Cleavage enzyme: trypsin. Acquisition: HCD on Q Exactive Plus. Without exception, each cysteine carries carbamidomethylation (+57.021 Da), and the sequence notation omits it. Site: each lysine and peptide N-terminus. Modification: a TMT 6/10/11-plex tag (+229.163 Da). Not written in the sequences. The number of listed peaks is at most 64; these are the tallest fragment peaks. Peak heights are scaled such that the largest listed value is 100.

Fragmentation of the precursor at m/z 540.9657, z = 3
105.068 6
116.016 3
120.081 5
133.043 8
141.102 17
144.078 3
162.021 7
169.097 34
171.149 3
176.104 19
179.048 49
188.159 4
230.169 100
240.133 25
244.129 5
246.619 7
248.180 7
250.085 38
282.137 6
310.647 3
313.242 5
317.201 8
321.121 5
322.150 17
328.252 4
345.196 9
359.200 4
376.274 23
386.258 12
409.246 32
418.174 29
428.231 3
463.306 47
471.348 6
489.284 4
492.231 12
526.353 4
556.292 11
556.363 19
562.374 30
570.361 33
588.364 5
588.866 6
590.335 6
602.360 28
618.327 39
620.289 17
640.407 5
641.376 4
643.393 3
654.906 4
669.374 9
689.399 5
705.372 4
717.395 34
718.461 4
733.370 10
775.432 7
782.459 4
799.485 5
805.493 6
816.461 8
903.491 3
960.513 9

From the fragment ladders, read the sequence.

The precursor at m/z 540.9657 with charge 3+ has a neutral mass of 1619.875 Da.

y fragments, read from the C-terminus, starting with one water and one proton (19.018):
y1 179.048: +160.030 = C(+57.02)
y2 250.085: +71.037 = A
y3 321.121: +71.036 = A
y4 418.174: +97.053 = P
y5 775.432: +357.258 = K(+229.16)
From the last y ion to the intact peptide (MH+): 845.45 = an unread stretch

In the b series, reading runs from the N-terminus and begins at a proton (1.007):
b1 345.196: +344.189 = D with the terminal +229.16
b2 492.231: +147.035 = M(+15.99)
b? 620.289: +128.058 = tentatively Q, or A + G, order unknown
b? 733.370: +113.081 = L/I

Given the precursor mass, the b ion at 733.370 and the y ion at 775.432 break bonds that are 113.09 apart: L/I

Putting the steps together: DM[Oxidation]{128.058}LLKPAAC. This is not a full sequence. L is written for L/I.

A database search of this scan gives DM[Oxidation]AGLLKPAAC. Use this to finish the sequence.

Gap 128.058 -> AG (128.059)
Total: 1619.878 Da calculated, 1619.875 Da from the precursor.

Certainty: 0.99
Fragment annotation:
179.048	y1+ +C
250.085	y2+ +A
321.121	y3+ +A
418.174	y4+ +P
775.432	y5+ +K
345.196	b1+ +D
492.231	b2+ +M[Oxidation]
620.289	b4+ +AG
733.370	b5+ +L
602.360	b7++ +LK
428.231	b2-CH4SO+
556.292	b4-CH4SO+
669.374	b5-CH4SO+
782.459	b6-CH4SO+
317.201	a1+
705.372	a5+
240.133	internal-PAA
526.353	internal-KPA
133.043	immonium C(cam)
230.169	whole tag